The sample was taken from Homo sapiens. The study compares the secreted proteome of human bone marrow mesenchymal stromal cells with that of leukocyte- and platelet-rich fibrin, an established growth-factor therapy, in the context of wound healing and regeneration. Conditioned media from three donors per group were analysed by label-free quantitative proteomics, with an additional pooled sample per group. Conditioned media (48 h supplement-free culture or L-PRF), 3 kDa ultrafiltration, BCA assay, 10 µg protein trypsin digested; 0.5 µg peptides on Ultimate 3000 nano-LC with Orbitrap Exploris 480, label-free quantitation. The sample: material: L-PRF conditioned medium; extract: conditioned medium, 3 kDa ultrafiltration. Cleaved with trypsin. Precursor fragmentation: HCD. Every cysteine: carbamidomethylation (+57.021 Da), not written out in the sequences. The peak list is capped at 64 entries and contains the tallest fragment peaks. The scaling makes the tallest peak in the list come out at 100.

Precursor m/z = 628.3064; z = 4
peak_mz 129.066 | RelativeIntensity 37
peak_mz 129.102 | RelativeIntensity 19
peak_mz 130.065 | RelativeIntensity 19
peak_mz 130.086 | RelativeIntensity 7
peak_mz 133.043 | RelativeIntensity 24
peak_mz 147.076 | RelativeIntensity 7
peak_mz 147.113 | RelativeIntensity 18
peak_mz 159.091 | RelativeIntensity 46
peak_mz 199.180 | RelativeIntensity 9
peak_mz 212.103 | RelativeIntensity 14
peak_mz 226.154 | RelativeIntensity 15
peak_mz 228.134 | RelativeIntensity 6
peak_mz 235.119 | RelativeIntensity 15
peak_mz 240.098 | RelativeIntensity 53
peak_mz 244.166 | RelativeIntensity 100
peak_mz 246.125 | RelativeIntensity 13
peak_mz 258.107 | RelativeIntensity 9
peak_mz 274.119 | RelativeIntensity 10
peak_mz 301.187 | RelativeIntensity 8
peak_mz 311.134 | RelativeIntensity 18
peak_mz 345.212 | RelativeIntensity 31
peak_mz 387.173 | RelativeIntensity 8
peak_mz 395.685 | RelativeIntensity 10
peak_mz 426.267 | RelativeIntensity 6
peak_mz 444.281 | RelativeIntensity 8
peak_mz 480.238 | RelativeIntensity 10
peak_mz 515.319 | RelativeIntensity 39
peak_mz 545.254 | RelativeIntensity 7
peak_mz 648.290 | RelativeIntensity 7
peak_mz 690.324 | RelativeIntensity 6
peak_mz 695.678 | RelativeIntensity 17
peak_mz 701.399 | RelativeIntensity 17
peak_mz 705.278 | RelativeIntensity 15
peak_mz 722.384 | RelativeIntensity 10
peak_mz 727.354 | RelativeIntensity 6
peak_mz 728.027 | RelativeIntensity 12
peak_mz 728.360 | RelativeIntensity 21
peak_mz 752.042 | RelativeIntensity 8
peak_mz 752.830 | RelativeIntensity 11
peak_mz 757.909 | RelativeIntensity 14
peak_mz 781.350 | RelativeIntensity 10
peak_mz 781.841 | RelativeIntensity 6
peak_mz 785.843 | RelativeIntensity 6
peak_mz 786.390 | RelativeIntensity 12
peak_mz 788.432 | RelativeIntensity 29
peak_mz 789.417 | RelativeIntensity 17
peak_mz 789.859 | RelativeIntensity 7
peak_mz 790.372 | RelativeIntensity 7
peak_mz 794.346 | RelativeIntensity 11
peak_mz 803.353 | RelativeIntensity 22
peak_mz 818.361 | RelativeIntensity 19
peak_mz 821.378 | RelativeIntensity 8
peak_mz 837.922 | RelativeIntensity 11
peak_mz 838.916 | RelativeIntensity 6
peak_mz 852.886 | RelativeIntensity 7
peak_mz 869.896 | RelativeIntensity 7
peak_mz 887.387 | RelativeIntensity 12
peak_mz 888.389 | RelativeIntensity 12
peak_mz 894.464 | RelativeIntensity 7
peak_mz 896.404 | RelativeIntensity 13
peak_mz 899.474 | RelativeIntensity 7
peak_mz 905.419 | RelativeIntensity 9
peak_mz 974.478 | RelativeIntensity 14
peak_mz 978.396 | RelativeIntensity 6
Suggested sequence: EQAPHCICANGRQTVSWAVTPK
Probability: 99%
Formula: C106H168N34O33S2
Theoretical neutral mass: 2509.1954 Da
Matched intensity: 70%
Neutral mass: 2509.196 Da
Stretches of unproven order: E1-Q2, N10-V15
Explained peaks:
peak_mz 129.066 | RelativeIntensity 37 | ann ?
peak_mz 129.102 | RelativeIntensity 19 | ann y1-18
peak_mz 130.065 | RelativeIntensity 19 | ann ?
peak_mz 130.086 | RelativeIntensity 7 | ann y1-17
peak_mz 133.043 | RelativeIntensity 24 | ann immonium C(cam)
peak_mz 147.076 | RelativeIntensity 7 | ann ?
peak_mz 147.113 | RelativeIntensity 18 | ann y1
peak_mz 159.091 | RelativeIntensity 46 | ann immonium W
peak_mz 199.180 | RelativeIntensity 9 | ann ?
peak_mz 212.103 | RelativeIntensity 14 | ann ?
peak_mz 226.154 | RelativeIntensity 15 | ann y2-18
peak_mz 228.134 | RelativeIntensity 6 | ann ?
peak_mz 235.119 | RelativeIntensity 15 | ann int(PH)
peak_mz 240.098 | RelativeIntensity 53 | ann b2-18
peak_mz 244.166 | RelativeIntensity 100 | ann y2
peak_mz 246.125 | RelativeIntensity 13 | ann int(SW-28)
peak_mz 258.107 | RelativeIntensity 9 | ann b2
peak_mz 274.119 | RelativeIntensity 10 | ann int(SW)
peak_mz 301.187 | RelativeIntensity 8 | ann ?
peak_mz 311.134 | RelativeIntensity 18 | ann b3-18
peak_mz 345.212 | RelativeIntensity 31 | ann y3
peak_mz 387.173 | RelativeIntensity 8 | ann ?
peak_mz 395.685 | RelativeIntensity 10 | ann ?
peak_mz 426.267 | RelativeIntensity 6 | ann y4-18
peak_mz 444.281 | RelativeIntensity 8 | ann y4
peak_mz 480.238 | RelativeIntensity 10 | ann ?
peak_mz 515.319 | RelativeIntensity 39 | ann y5
peak_mz 545.254 | RelativeIntensity 7 | ann ?
peak_mz 648.290 | RelativeIntensity 7 | ann ?
peak_mz 690.324 | RelativeIntensity 6 | ann ?
peak_mz 695.678 | RelativeIntensity 17 | ann y18^3
peak_mz 701.399 | RelativeIntensity 17 | ann y6
peak_mz 705.278 | RelativeIntensity 15 | ann b6-18
peak_mz 722.384 | RelativeIntensity 10 | ann y13^2
peak_mz 727.354 | RelativeIntensity 6 | ann ?
peak_mz 728.027 | RelativeIntensity 12 | ann y19^3
peak_mz 728.360 | RelativeIntensity 21 | ann y19^3 M+1
peak_mz 752.042 | RelativeIntensity 8 | ann ?
peak_mz 752.830 | RelativeIntensity 11 | ann b13-18^2
peak_mz 757.909 | RelativeIntensity 14 | ann y14^2
peak_mz 781.350 | RelativeIntensity 10 | ann ?
peak_mz 781.841 | RelativeIntensity 6 | ann ?
peak_mz 785.843 | RelativeIntensity 6 | ann ?
peak_mz 786.390 | RelativeIntensity 12 | ann ?
peak_mz 788.432 | RelativeIntensity 29 | ann y7
peak_mz 789.417 | RelativeIntensity 17 | ann ?
peak_mz 789.859 | RelativeIntensity 7 | ann ?
peak_mz 790.372 | RelativeIntensity 7 | ann ?
peak_mz 794.346 | RelativeIntensity 11 | ann ?
peak_mz 803.353 | RelativeIntensity 22 | ann b14-18^2
peak_mz 818.361 | RelativeIntensity 19 | ann b7-18
peak_mz 821.378 | RelativeIntensity 8 | ann ?
peak_mz 837.922 | RelativeIntensity 11 | ann y15^2
peak_mz 838.916 | RelativeIntensity 6 | ann ?
peak_mz 852.886 | RelativeIntensity 7 | ann b15-18^2
peak_mz 869.896 | RelativeIntensity 7 | ann ?
peak_mz 887.387 | RelativeIntensity 12 | ann ?
peak_mz 888.389 | RelativeIntensity 12 | ann ?
peak_mz 894.464 | RelativeIntensity 7 | ann y16^2
peak_mz 896.404 | RelativeIntensity 13 | ann b16-18^2
peak_mz 899.474 | RelativeIntensity 7 | ann ?
peak_mz 905.419 | RelativeIntensity 9 | ann b16^2
peak_mz 974.478 | RelativeIntensity 14 | ann y17^2
peak_mz 978.396 | RelativeIntensity 6 | ann b8-18